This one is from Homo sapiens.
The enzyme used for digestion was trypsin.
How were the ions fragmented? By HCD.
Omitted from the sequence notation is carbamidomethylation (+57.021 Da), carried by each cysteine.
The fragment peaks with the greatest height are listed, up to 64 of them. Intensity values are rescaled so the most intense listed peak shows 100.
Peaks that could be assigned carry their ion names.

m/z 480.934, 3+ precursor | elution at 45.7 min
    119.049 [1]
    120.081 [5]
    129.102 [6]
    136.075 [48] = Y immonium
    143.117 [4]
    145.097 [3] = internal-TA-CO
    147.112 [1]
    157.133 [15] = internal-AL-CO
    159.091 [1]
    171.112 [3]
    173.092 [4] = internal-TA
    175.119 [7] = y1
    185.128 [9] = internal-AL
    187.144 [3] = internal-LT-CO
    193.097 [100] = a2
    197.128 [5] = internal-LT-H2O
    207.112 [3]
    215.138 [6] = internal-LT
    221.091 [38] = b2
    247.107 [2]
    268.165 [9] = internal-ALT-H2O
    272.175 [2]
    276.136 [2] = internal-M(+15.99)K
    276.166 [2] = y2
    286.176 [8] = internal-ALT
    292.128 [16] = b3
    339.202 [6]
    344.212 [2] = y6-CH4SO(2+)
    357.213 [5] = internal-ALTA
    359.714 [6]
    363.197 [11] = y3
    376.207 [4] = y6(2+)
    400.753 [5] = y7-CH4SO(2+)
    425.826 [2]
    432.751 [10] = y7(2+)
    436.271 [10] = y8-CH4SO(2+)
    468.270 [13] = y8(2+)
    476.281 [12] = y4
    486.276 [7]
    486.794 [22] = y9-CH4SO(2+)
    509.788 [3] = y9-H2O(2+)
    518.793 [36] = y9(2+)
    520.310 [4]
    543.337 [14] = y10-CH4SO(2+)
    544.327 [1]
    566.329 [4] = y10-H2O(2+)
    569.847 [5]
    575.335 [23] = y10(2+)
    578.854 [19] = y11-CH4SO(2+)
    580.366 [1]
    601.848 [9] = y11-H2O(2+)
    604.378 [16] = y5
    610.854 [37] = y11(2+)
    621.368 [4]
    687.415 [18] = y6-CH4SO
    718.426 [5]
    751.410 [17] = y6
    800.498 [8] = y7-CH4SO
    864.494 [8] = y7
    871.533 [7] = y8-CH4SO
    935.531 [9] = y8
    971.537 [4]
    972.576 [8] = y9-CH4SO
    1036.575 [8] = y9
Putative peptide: GYALTALM(+15.99)KLSTR
Certainty: possible
Not ruled out: GYALTAIM(+15.99)KLSTR (possible)
Measured neutral mass: 1439.780 Da